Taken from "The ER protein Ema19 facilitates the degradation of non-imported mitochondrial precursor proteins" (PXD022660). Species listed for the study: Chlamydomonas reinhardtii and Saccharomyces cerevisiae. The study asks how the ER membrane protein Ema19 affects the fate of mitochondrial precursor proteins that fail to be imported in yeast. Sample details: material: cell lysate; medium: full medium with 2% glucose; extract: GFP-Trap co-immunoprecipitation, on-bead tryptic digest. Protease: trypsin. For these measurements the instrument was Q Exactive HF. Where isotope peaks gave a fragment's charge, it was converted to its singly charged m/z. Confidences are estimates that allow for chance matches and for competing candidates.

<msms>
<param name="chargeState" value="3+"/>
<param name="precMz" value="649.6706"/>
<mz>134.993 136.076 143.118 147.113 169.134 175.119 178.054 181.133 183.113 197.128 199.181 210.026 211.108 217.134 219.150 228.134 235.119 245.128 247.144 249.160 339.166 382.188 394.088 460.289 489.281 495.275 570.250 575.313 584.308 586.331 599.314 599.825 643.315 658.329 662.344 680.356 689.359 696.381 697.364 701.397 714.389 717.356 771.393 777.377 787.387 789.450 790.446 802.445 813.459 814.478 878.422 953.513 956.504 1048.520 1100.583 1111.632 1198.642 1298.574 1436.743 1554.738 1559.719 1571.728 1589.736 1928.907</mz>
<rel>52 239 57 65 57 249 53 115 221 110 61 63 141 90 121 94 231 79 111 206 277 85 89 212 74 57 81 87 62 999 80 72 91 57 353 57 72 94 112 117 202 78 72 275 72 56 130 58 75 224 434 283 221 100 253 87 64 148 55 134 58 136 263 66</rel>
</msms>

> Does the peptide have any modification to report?
None.

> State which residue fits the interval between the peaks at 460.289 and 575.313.
The interval measures 115.024 and matches aspartate (D), residue mass 115.027.

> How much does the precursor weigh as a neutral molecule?
The calculation (m/z − 1.00728) × 3 returns 1945.990 Da.

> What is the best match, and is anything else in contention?
IYPHFIQGLTDSDATLR
Posterior probability: 0.99

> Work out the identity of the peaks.
imm Y 136.08, y1 175.12, a2 249.16, int. PHF 382.19, y4 460.29, int. PHFI 495.28, y5 575.31, b5 658.33, y6 662.34, int. PHFIQG 680.36, y7 777.38, y14++ 787.39, y8 878.42, b8 956.50, y10 1048.52, y13 1436.74

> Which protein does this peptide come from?
Cytoplasmic export protein 1 (CEX1, Q12453, Saccharomyces cerevisiae), residues 385 to 401.

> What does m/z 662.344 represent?
The signal at m/z 662.344 corresponds to y6, namely the last 6 residues (SDATLR), charge 1+.

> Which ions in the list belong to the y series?
y1, y4, y5, y6, y7, y8, y10, y13 and y14.